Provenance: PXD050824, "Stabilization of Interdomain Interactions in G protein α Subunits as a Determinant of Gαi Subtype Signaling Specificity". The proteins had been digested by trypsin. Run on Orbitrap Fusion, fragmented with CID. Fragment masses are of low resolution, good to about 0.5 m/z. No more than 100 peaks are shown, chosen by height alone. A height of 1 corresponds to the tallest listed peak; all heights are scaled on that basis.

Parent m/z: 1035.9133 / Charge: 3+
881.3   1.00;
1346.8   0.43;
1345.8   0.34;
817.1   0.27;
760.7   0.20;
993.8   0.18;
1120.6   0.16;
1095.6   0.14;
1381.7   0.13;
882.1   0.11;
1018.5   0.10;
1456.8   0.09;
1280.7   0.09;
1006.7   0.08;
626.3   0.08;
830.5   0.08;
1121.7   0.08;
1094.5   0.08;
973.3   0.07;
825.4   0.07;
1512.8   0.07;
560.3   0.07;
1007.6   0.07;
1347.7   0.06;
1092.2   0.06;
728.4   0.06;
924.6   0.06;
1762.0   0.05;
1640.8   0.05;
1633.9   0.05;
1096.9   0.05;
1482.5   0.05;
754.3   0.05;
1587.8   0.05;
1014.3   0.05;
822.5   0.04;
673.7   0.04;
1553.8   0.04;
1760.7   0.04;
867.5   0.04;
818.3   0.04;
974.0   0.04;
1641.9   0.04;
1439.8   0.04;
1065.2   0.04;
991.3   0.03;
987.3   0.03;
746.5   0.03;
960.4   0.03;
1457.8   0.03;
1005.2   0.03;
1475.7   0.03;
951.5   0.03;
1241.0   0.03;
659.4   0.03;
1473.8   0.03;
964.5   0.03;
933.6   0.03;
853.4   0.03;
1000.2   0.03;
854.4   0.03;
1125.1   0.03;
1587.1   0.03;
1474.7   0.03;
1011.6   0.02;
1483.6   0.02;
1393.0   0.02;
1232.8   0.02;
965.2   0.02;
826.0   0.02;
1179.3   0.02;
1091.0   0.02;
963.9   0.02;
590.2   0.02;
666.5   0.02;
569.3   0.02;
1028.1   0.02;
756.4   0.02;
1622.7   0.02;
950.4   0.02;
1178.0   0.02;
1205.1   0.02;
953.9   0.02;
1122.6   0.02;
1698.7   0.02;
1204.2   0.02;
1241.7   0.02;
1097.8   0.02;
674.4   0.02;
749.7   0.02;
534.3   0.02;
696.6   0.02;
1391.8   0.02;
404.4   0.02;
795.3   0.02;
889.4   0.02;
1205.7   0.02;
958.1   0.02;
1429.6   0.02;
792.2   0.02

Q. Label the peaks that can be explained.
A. 569.3 [y5] | 626.3 [y6] | 760.7 [b10++] | 817.1 [b11++] | 830.5 [b3] | 853.4 [y8] | 881.3 [b12++] | 924.6 [y9] | 993.8 [b14++] | 1095.6 [b6] | 1120.6 [y11] | 1121.7 [y11 isotope] | 1345.8 [y13] | 1381.7 [y24++] | 1473.8 [y14] | 1474.7 [y14 isotope]

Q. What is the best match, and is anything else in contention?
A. [TMT6plex]-NK[TMT6plex]EPPAPAQQLQPQPVAVQGPEPAR [0.99]